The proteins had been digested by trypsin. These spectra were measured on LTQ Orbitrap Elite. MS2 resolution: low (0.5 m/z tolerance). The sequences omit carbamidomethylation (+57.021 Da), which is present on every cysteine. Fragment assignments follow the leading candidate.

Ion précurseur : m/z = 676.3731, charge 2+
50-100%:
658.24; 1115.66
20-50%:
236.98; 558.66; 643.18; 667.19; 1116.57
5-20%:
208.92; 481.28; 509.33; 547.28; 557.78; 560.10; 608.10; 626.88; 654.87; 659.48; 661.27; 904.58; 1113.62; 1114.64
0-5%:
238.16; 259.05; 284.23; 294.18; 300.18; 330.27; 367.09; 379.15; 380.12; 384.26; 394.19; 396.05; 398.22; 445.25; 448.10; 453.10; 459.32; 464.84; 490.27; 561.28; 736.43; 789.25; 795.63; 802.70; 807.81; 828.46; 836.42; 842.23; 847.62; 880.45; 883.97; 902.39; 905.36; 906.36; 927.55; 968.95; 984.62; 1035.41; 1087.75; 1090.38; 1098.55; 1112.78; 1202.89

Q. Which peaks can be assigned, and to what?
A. y7 at 847.62, y8 +G at 904.58, y9^2 +G at 481.28, y11 +PG at 1115.66, y11^2 at 558.66, y12^2 +V at 608.10, b2 +HV at 236.98, y11-NH3 at 1098.55, b9-H2O at 828.46, precursor-H2O^2 at 667.19, y11 isotope at 1116.57

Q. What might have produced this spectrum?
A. {"HVPGGGNVQIQNK[+4.0251]": "very high"}